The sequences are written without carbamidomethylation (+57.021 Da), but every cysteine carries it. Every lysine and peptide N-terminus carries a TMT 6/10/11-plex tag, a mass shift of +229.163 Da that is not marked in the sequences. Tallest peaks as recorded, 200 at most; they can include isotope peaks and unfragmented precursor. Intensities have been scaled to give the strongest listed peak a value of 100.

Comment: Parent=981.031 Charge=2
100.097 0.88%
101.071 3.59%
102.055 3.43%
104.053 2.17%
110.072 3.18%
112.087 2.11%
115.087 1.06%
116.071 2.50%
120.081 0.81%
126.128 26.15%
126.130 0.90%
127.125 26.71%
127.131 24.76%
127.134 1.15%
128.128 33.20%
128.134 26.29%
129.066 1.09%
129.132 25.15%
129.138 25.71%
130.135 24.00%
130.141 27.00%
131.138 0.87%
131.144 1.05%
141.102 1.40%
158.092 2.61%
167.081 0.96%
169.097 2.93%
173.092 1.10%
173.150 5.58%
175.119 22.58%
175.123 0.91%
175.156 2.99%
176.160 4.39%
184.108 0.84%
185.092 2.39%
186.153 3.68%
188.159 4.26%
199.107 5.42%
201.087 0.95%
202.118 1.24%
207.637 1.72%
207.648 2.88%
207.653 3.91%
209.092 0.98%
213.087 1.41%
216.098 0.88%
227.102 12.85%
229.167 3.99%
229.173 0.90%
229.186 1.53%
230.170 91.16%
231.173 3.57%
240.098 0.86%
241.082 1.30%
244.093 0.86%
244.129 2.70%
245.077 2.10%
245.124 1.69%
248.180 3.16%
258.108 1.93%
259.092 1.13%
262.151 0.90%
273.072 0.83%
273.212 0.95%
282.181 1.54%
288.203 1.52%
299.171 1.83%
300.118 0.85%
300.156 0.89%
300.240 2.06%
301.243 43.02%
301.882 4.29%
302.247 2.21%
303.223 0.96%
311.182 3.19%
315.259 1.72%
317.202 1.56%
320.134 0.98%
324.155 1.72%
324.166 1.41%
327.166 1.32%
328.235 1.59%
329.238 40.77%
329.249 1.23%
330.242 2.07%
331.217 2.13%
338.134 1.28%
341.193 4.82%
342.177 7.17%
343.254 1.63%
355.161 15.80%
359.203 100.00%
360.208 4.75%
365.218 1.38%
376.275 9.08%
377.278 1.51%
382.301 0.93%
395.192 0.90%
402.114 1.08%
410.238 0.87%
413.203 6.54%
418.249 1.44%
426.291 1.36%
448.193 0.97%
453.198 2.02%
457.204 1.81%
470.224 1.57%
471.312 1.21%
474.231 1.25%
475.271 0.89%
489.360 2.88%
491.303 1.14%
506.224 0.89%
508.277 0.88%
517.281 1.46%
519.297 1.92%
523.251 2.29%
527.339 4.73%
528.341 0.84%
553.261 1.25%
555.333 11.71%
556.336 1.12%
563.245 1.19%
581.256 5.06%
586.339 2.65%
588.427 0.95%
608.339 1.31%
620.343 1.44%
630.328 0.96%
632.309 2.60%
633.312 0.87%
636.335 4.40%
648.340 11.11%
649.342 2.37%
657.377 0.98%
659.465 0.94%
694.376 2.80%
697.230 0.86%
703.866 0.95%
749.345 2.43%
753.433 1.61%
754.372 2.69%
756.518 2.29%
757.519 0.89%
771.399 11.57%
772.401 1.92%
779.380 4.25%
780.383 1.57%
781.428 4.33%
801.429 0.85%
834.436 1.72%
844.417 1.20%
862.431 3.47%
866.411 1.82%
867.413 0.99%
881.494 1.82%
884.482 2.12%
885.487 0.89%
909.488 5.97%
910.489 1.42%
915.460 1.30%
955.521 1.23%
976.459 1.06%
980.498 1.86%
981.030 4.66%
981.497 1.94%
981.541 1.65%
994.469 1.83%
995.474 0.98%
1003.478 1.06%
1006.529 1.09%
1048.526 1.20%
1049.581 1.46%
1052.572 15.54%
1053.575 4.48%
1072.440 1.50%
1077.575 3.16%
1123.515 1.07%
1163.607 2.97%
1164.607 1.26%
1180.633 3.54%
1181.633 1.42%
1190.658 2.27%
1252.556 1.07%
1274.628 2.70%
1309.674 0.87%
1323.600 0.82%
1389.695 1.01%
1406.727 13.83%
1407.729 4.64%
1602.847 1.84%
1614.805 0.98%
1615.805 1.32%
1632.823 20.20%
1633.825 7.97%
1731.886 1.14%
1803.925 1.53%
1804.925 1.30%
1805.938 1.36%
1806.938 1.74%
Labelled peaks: y1 +R = 175.12; y2 +S = 262.15; y3 +P = 359.20; y4 +D = 474.23; y7 +PSL = 771.40; y8 +L = 884.48; y9 +A = 955.52; y10 +P = 1052.57; y11 +Q = 1180.63; y12 +E = 1309.67; y13 +P = 1406.73; y13++ = 703.87; y15 +PE = 1632.82; b1 +V = 329.24; b2 +P = 426.29; b3 +E = 555.33; b5 +PE = 781.43; b6 +Q = 909.49; b8 +PA = 1077.58; b9 +L = 1190.66; b13 = 1602.85; y1-NH3 = 158.09; y2-NH3 = 245.12; y3-H2O = 341.19; y3-NH3 = 342.18; y4-NH3 = 457.20; y7-NH3 = 754.37; y11-NH3 = 1163.61; y13-NH3 = 1389.70; y15-H2O = 1614.81; y15-NH3 = 1615.81; a1 = 301.24; a3 = 527.34; a5 = 753.43; a6 = 881.49; a8 = 1049.58; prec++ = 981.03; internal-PA-CO = 141.10; internal-PS-H2O = 167.08; internal-PA = 169.10; internal-PS = 185.09; internal-PE-CO = 199.11; internal-PE-H2O = 209.09; internal-DP = 213.09; internal-PE = 227.10; internal-EQ-H2O = 240.10; internal-EQ = 258.11; internal-PAL = 282.18; internal-DPS = 300.12; internal-PEP = 324.16; internal-PEQ = 355.16; internal-QPAL = 410.24; internal-PSLD = 413.20; internal-PEPE = 453.20; internal-PEQPA = 523.25; internal-PEPEQ = 581.26; internal-PEQPAL = 636.34; immonium Q = 101.07; immonium E = 102.06; immonium R-NH3 = 112.09; intact tag = 230.17; reporter ion = 126.13; reporter ion = 126.13; reporter ion = 127.13; reporter ion = 127.13; reporter ion = 127.13; reporter ion = 128.13; reporter ion = 128.13; reporter ion = 129.13; reporter ion = 129.14; reporter ion = 130.14; reporter ion = 130.14; reporter ion = 131.14; reporter ion = 131.14; intact tag M+1 = 231.17; a1 M+1 = 302.25; b1 M+1 = 330.24; y3 M+1 = 360.21; a3 M+1 = 528.34; b3 M+1 = 556.34; y7 M+1 = 772.40; y8 M+1 = 885.49; b6 M+1 = 910.49; y10 M+1 = 1053.58; y11-NH3 M+1 = 1164.61; y11 M+1 = 1181.63; y13 M+1 = 1407.73; y15 M+1 = 1633.83
Top candidate: VPEPEQPALPSLDPSR, probability 0.99
Elemental formula: C84[13C]4H142N21[15N]O28
Monoisotopic mass: 1960.0468 Da
Explained intensity: 79%
Species: Mus musculus

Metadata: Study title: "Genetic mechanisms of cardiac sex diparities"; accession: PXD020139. This sample is of Mus musculus origin. Experimental condition: material: heart; mixed conditions: sexes and strains or genotypes in one TMT set; fraction: 3. Digestion was done with trypsin. MS instrument: Q Exactive HF | fragmentation: HCD.